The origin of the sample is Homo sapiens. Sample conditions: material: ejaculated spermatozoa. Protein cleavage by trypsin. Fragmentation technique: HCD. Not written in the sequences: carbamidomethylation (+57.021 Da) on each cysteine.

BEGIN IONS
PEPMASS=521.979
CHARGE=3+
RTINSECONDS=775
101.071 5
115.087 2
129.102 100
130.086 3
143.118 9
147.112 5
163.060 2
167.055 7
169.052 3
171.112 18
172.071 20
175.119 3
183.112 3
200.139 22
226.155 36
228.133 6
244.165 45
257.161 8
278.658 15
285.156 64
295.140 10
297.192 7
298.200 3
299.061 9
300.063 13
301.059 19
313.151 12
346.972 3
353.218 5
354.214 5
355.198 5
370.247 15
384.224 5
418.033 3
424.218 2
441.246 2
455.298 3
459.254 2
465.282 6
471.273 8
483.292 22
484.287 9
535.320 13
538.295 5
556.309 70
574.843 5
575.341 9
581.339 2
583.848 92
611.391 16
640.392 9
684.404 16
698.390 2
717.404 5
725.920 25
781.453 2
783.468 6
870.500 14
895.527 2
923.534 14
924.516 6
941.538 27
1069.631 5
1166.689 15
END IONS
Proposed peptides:
1. LGNIPKASVKPSQPK (near certain, 99%)
Modified residues: none
Formula: C70H122N20O20
Monoisotopic mass: 1562.9144 Da
Intensity explained: 85%
Bond coverage: 13 of 14
Species: Homo sapiens
Observed mass: 1562.915 Da
Annotation:
147.112: y1
244.165: y2
459.254: y4
556.309: y5
278.658: y5^2+
684.404: y6
783.468: y7
870.500: y8
941.538: y9
471.273: y9^2+
1069.631: y10
535.320: y10^2+
1166.689: y11
583.848: y11^2+
640.392: y12^2+
725.920: y14^2+
171.112: b2
285.156: b3
781.453: b8
129.102: y1-H2O
130.086: y1-NH3
226.155: y2-H2O
354.214: y3-H2O
355.198: y3-NH3
441.246: y4-H2O
538.295: y5-H2O
923.534: y9-H2O
924.516: y9-NH3
574.843: y11-H2O^2+
575.341: y11-NH3^2+
717.404: y14-NH3^2+
143.118: a2
257.161: a3
172.071: GN internal
200.139: KA internal
228.133: NI internal
295.140: PSQ-H2O internal
297.192: PKA internal
313.151: PSQ internal
384.224: PKAS internal
483.292: PKASV internal
101.071: imm(Q)